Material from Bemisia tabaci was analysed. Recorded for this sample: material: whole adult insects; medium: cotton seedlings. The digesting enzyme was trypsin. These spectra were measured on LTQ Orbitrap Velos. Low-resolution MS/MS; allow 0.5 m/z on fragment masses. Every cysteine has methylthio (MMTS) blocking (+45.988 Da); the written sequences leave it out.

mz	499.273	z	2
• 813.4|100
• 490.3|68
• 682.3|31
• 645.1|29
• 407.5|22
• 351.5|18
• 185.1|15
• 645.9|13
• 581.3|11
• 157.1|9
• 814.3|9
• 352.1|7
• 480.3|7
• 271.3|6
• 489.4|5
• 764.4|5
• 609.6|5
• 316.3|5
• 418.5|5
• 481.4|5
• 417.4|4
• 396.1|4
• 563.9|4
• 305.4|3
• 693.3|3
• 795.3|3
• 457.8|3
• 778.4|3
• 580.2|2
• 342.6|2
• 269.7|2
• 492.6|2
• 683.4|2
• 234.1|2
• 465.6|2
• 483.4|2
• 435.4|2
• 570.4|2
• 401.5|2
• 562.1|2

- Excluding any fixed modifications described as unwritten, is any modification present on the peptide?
  Nope.

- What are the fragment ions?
  y2 at 234.1, y5 at 581.3, y6 at 682.3, y7 at 813.4, y7^2 at 407.5, b2 at 185.1, b5 at 580.2, b6 at 693.3, b7 at 764.4, y7-18 at 795.3, a2 at 157.1, precursor-18^2 at 490.3, y6 13C at 683.4, y7 13C at 814.3

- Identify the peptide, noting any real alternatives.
  AIMTYLASK - 99%

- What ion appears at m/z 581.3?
  The m/z 581.3 peak is y5, meaning the last 5 residues (YLASK), charge 1+.

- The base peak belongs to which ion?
  Peak m/z 813.4 -> y7: the last 7 residues (MTYLASK), charge 1+.

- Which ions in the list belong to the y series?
  y2, y5, y6 and y7.